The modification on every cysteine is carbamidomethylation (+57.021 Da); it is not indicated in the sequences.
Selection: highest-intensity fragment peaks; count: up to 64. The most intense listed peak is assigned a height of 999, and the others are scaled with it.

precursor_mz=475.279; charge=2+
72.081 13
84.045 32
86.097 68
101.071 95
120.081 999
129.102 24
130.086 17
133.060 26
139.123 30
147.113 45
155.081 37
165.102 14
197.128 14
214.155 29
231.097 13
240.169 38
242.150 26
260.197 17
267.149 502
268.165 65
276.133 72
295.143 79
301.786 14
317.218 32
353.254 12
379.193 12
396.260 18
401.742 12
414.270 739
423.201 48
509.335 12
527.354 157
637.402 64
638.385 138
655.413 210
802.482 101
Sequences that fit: {"FFQIPGIK": "firm"}
Modified residues: none | Monoisotopic mass: 948.5433 Da | Intensity explained: 93% | Protein match: Aminotransferase class I/classII large domain-containing protein (SMACR_02605, A0A8S9A3N9) | Residues: 63-70 | Precursor neutral mass: 948.543 Da
Matched peaks: 147.113 [y1+], 260.197 [y2+], 317.218 [y3+], 414.270 [y4+], 527.354 [y5+], 655.413 [y6+], 802.482 [y7+], 401.742 [y7++], 295.143 [b2+], 423.201 [b3+], 129.102 [y1-H2O+], 130.086 [y1-NH3+], 396.260 [y4-H2O+], 638.385 [y6-NH3+], 267.149 [a2+], 155.081 [internal-PG], 214.155 [internal-QI-CO], 242.150 [internal-QI], 268.165 [internal-IPG], 276.133 [internal-FQ], 84.045 [imm. Q-NH3], 86.097 [imm. L/I], 101.071 [imm. Q], 120.081 [imm. F]

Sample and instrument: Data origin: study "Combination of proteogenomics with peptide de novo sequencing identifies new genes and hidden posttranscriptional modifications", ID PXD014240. Sample species: Sordaria macrospora. The sample: strain: R19027 (wild type); genotype: wild type; genome: PRJNA391581; material: mycelium; time: 7 days; medium: BMM liquid medium; method: trypsin digestion, pH 8. Protease for the digest: trypsin.